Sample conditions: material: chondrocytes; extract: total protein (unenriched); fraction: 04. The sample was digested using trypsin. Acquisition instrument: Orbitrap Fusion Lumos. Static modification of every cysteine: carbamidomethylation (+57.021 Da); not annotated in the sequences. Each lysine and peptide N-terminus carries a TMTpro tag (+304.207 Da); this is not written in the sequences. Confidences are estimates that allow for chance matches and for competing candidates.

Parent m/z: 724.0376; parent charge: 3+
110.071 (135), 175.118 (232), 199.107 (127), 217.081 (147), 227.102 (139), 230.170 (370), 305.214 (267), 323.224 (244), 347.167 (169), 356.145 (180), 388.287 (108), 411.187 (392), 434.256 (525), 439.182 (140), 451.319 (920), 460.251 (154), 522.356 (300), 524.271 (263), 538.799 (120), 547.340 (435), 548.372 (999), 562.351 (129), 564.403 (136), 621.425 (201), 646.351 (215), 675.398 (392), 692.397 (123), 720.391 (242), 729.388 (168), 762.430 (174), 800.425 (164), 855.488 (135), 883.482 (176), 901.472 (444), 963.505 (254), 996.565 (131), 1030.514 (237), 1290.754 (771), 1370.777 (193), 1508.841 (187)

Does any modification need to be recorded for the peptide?
Yes, oxidation on M11.

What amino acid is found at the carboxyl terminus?
That is arginine (R).

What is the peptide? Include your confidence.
{"EIQSSNLETAM(ox)SVIGDR": "99%"}

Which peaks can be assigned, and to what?
434.256: b1
901.472: y9-64
547.340: b2
675.398: b3
305.214: whole tag
963.505: b6
1030.514: y10-64
175.118: y1
646.351: y6
762.430: b4
347.167: y3
729.388: y7-64
800.425: y8-64
460.251: y4

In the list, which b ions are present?
b1, b2, b3, b4 and b6.